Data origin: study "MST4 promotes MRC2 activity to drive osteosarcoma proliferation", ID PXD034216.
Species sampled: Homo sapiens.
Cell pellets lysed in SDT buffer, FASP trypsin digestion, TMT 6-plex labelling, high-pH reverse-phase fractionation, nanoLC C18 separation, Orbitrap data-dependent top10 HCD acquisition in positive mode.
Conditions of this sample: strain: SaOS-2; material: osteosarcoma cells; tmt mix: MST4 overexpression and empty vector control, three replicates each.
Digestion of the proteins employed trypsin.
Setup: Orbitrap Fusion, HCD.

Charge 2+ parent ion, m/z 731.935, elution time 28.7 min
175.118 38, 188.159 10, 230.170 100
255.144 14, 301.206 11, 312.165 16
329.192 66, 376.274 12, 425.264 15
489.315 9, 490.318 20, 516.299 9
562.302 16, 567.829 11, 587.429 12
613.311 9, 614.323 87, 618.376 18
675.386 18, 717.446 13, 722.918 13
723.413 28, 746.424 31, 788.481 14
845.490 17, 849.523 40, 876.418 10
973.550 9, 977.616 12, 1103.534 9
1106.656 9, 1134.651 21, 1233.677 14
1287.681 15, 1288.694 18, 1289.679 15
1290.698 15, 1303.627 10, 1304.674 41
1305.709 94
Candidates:
* [+229.1629]-ASSSLAVQGGK[+229.1629] [99%]
Monoisotopic mass: 1461.8557 Da | Order not shown by the fragments: none
Labelled peaks: 230.170 = cleaved tag | 746.424 = b6 | 490.318 = y3 | 675.386 = b5 | 618.376 = y4 | 845.490 = b7 | 562.302 = b4 | 788.481 = y6 | 717.446 = y5 | 376.274 = y1 | 301.206 = b1 | 973.550 = b8